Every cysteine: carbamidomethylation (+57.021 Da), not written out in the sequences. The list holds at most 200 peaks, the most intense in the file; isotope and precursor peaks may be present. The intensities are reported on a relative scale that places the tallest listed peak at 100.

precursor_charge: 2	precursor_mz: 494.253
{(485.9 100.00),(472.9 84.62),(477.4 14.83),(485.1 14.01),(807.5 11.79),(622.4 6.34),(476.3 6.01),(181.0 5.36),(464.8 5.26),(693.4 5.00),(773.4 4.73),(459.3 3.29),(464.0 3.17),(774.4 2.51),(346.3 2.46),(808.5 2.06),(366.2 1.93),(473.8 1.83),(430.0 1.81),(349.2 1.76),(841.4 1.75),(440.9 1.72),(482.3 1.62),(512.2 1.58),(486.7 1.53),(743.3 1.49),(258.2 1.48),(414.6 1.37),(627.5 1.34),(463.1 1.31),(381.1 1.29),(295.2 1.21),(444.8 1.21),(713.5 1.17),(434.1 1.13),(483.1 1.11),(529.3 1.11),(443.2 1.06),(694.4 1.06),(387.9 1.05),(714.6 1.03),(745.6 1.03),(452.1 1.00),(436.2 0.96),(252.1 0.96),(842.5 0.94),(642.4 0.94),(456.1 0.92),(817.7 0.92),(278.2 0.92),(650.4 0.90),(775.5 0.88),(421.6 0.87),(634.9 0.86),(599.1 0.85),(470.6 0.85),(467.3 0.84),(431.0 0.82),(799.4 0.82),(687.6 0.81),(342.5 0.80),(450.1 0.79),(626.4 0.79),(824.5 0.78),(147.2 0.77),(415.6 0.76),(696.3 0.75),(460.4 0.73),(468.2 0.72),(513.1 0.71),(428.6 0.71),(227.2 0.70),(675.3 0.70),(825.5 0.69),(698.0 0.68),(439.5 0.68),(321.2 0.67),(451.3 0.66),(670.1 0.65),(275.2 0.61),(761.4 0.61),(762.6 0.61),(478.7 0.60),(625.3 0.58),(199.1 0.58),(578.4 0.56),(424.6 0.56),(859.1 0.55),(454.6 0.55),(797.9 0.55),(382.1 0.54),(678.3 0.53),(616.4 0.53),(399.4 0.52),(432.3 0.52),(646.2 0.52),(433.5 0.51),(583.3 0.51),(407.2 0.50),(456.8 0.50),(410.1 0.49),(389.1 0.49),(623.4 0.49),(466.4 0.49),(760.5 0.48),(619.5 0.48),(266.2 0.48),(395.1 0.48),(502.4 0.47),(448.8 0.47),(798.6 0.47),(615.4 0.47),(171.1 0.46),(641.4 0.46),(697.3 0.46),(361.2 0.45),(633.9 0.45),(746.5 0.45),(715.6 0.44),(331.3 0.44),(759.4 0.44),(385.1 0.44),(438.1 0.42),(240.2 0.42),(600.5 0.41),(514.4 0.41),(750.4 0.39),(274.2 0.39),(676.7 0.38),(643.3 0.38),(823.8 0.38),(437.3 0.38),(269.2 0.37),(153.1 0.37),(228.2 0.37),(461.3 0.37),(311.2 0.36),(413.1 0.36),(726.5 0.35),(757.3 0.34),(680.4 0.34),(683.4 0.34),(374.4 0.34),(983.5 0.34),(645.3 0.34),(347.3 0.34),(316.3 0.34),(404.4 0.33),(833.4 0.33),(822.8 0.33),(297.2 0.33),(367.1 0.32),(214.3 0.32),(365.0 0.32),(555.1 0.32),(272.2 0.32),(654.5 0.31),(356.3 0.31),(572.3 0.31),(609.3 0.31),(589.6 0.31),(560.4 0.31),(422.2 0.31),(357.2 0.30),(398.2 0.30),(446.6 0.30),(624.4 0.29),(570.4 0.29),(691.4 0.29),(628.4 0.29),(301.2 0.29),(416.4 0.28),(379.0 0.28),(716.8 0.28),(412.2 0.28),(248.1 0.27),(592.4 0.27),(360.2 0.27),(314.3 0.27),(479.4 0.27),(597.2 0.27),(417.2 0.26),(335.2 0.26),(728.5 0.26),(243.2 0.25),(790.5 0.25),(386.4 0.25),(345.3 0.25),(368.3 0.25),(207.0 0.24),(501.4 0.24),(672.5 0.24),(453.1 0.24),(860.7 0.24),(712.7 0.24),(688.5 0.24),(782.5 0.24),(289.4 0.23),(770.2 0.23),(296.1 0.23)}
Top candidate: (carb)-HNAYLAQK [fairly confident, 90%]
Mods: carbamylation on the N-terminus | Formula: C43H66N14O13 | Calculated mass: 986.4934 Da | Intensity explained: 14% | Backbone bonds with an ion: 5 of 7 | Neutral mass: 986.491 Da | Residues the ladder does not order: A6-K8
Fragment matches: 181.0: b1, 346.3: y3, 459.3: y4, 460.4: y4 13C, 485.1: precursor-H2O 2+, 622.4: y5, 623.4: y5 13C, 693.4: y6, 694.4: y6 13C, 807.5: y7, 808.5: y7 13C

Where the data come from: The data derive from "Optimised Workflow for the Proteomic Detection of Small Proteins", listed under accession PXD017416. In terms of species, the sample is from Bacillus subtilis subsp. subtilis str. 168. Proteolysis: trypsin. These are CID spectra. Expect fragment mass errors of up to 0.5 m/z.